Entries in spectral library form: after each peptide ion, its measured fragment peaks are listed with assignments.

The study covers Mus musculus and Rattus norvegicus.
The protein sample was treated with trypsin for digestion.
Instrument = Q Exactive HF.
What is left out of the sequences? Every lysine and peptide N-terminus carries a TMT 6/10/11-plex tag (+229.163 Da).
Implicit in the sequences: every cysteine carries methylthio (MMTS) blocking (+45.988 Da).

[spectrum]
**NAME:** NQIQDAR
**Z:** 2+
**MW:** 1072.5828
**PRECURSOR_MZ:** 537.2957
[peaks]
246.154:999 (y2+)|828.437:696 (b5+)|175.118:266 (y1+)|230.169:239 (whole tag)|472.268:219 (b2+)|
344.211:170 (b1+)|158.092:133 (y1-NH3+)|916.456:120|299.060:100|361.237:100|
229.128:90 (y2-NH3+)|585.352:79 (b3+)|444.273:75 (a2+)|727.332:70|116.070:69|
919.465:68|713.411:66 (b4+)|240.096:63|114.065:63|798.369:62|
226.080:57|528.782:56 (precursor-NH3++)|112.086:55 (immonium R-NH3)|564.270:50|915.463:47|
115.086:30|516.284:30|136.075:28|157.060:28|811.408:24 (b5-NH3+)|
243.107:24|316.216:24 (a1+)|557.358:23 (a3+)|188.158:23|344.974:22|
197.127:20|258.107:20|225.042:19|477.240:19|244.091:19 (int. QD)|
167.054:18|181.059:18|112.039:18|497.300:17|147.112:17|
186.152:17|528.283:17|176.158:17|187.083:15|198.086:15|
224.139:15|186.122:14|173.148:13|221.655:13|149.044:13|
190.093:12|174.162:12|132.076:12|110.071:11
Certainty: 99%

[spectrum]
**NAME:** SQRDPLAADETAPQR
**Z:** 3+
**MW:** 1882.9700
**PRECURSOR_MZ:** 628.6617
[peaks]
358.696:999 (b4++)|230.169:662 (whole tag)|699.358:534 (b4-NH3+)|175.118:482 (y1+)|1168.588:431 (y11+)|
701.354:378 (y6+)|592.316:331 (b9++)|484.801:329|110.071:287|226.117:253 (int. PQ)|
546.268:241|383.201:234 (y3-NH3+)|572.312:231 (y5+)|707.359:224 (b11++)|115.086:222|
777.438:199|400.228:198 (y3+)|656.834:198 (b10++)|816.375:186 (y7+)|449.765:177|
887.419:170 (y8+)|112.086:168 (immonium R-NH3)|445.258:166 (b2+)|398.709:164 (b5-NH3++)|158.091:152 (y1-NH3+)|
578.833:145|958.452:143 (y9+)|376.274:98|742.877:97 (b12++)|366.174:90|
462.283:90|322.704:88|183.148:82 (int. PL-CO)|386.257:80|864.432:80|
116.070:80|317.200:78 (b1+)|499.284:76 (b7++)|268.139:73|607.343:72|
607.614:71|454.239:68 (y4-NH3+)|863.925:66|211.143:63 (int. PL)|245.075:60 (int. DE)|
584.331:59 (b3-NH3+)|286.149:59 (y2-NH3+)|289.206:53 (a1+)|365.239:53|120.080:52|
287.186:50|213.086:42 (int. DP)|269.122:42|136.075:40|179.508:38|
141.101:36|113.070:36|136.239:33|143.117:33|111.210:28
Certainty: 99%

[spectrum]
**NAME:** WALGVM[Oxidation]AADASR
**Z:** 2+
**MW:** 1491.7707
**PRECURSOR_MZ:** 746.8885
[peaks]
715.391:999|230.169:494 (whole tag)|714.889:185 (precursor-CH4SO++)|333.186:144 (y3+)|175.118:125 (y1+)|
416.247:108 (b1+)|158.091:87 (y1-NH3+)|487.283:84 (b2+)|388.253:62 (a1+)|657.388:59 (b4+)|
245.123:54 (y2-NH3+)|188.159:54|1042.043:54|186.152:51|376.273:43|
729.464:43|1097.597:42|1014.536:42|600.365:39 (b3+)|728.459:38 (a5+)|
756.455:37 (b5+)|1041.532:36|715.447:35|1275.652:34|1274.652:34|
943.492:34|830.410:32 (y9-CH4SO+ M+1)|110.071:32|359.209:32|829.407:31 (y9-CH4SO+)|
738.885:29|258.106:29 (int. AAD)|173.148:28|176.158:28|459.287:28 (a2+)|
112.086:26 (immonium R-NH3)|136.075:25|704.401:23|1272.646:23|159.075:23|
115.086:23|1271.643:23|726.065:14|120.080:14|116.070:13|
452.748:13|331.216:13|159.090:12 (immonium W)|741.882:12|157.132:12|
1078.523:12|940.994:12|831.386:12|262.148:11 (y2+)|240.132:11|
1160.593:10 (b9+)|739.874:10|1338.654:10|1096.593:10 (b9-CH4SO+)|1200.609:10|
706.388:10
Certainty: 99%

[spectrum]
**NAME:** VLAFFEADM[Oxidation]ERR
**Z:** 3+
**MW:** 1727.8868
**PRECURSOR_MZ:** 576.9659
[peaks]
230.169:999 (whole tag)|120.080:755 (immonium F)|555.633:741 (precursor-CH4SO+++)|329.236:354 (b1+)|376.273:321|
442.320:269 (b2+)|513.356:267 (b3+)|175.118:262 (y1+)|785.471:255|786.976:249|
660.424:247 (b4+)|301.242:188 (a1+)|355.068:167|110.071:164|285.008:154|
166.113:152 (y2++)|445.295:127|699.917:116|784.971:112|527.289:95|
277.116:93|112.086:78 (immonium R-NH3)|239.094:78|807.489:77 (b5+)|755.392:75|
526.955:74|136.075:69|497.344:64|555.339:62|299.060:42|
186.152:42|754.888:41|331.217:41 (y2+)|176.159:40|115.086:38|
188.158:38|730.897:37|712.333:34|760.397:34|365.184:33|
779.498:33 (a5+)|656.382:32|754.384:32|1622.788:32|249.122:31|
120.076:31|158.091:31 (y1-NH3+)|304.150:30 (y4++)|605.347:30|668.832:30|
734.387:30|582.334:30|387.196:30|571.360:29|272.152:28 (y4-CH4SO++)|
833.462:28|1122.598:28 (b8+)|936.538:28 (b6+)|908.544:27 (a6+)|549.965:27|
433.296:26|183.076:26|444.299:25|343.253:25
Certainty: 99%